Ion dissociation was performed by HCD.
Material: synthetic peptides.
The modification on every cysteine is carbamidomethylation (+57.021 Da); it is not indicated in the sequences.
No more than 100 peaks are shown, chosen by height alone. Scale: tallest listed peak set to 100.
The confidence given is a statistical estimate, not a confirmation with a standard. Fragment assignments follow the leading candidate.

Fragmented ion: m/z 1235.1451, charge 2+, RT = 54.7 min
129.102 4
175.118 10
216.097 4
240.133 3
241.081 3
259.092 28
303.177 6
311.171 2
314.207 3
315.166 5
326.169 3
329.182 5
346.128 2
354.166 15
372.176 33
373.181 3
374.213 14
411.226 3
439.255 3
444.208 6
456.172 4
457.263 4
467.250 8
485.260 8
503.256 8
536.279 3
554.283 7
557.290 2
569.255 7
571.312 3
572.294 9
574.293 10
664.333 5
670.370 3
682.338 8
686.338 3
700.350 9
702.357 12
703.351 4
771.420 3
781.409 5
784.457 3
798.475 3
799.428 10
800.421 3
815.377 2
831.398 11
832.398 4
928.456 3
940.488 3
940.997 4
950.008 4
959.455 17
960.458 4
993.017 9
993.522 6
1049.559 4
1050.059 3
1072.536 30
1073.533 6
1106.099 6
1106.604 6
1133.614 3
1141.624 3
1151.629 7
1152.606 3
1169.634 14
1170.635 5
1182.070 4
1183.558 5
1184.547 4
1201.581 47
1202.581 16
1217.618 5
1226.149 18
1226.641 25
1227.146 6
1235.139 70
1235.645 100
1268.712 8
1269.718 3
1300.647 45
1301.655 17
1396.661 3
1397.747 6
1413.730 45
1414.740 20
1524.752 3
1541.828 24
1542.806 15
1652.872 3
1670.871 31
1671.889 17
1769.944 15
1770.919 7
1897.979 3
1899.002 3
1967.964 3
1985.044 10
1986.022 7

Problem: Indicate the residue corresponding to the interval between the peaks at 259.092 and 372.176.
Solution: Observed difference: 113.084. Matching residue: leucine or isoleucine (L/I). Residue mass: 113.084.

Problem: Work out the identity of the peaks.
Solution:
- 175.12: y1 +R
- 303.18: y2 +Q
- 374.21: y3 +A
- 503.26: y4 +E
- 574.29: y5 +A
- 702.36: y6 +Q
- 831.40: y7 +E
- 959.46: y8 +Q
- 1072.54: y9 +L
- 1201.58: y10 +E
- 1300.65: y11 +V
- 1413.73: y12 +L
- 1541.83: y13 +K
- 771.42: y13 2+
- 1670.87: y14 +E
- 1769.94: y15 +V
- 1897.98: y16 +Q
- 1985.04: y17 +S
- 993.02: y17 2+
- 1049.56: y18 2+ +L
- 1106.10: y19 2+ +L
- 259.09: b2 +EE
- 372.18: b3 +L
- 485.26: b4 +L
- 572.29: b5 +S
- 700.35: b6 +Q
- 799.43: b7 +V
- 928.46: b8 +E
- 1169.63: b10 +KL
- 1268.71: b11 +V
- 1397.75: b12 +E
- 1183.56: y10-H2O
- 1184.55: y10-NH3
- 1652.87: y14-H2O
- 940.49: y16-H2O 2+
- 241.08: b2-H2O
- 354.17: b3-H2O
- 467.25: b4-H2O
- 554.28: b5-H2O
- 682.34: b6-H2O
- 781.41: b7-H2O
- 1151.63: b10-H2O
- 1152.61: b10-NH3
- 457.26: a4
- 1226.15: prec-H2O 2+
- 1235.14: prec 2+
- 216.10: int SQ
- 311.17: int LSQ-H2O
- 314.21: int LLS
- 315.17: int SQV
- 329.18: int LSQ
- 444.21: int SQVE
- 373.18: b3 iso1
- 832.40: y7 iso1
- 941.00: y16-H2O 2+ iso1
- 960.46: y8 iso1
- 993.52: y17 2+ iso1
- 1050.06: y18 2+ iso1
- 1073.53: y9 iso1
- 1106.60: y19 2+ iso1
- 1170.64: b10 iso1
- 1202.58: y10 iso1
- 1226.64: prec-H2O 2+ iso1
- 1227.15: prec-H2O 2+ iso2
- 1235.65: prec 2+ iso1
- 1269.72: b11 iso1
- 1301.66: y11 iso1
- 1414.74: y12 iso1
- 1671.89: y14 iso1

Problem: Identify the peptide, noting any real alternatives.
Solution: EELLSQVEKLVELQEQAEAQR [confident, 99%]

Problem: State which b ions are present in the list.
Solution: b2, b3, b4, b5, b6, b7, b8, b10, b11 and b12.

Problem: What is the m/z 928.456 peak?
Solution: m/z 928.456, ion b8, the first 8 residues (EELLSQVE), charge 1+.

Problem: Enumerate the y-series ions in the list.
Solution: y1, y2, y3, y4, y5, y6, y7, y8, y9, y10, y11, y12, y13, y14, y15, y16, y17, y18 and y19.

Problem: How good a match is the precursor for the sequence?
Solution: The error is -0.1 ppm, given a calculated m/z of 1235.1452.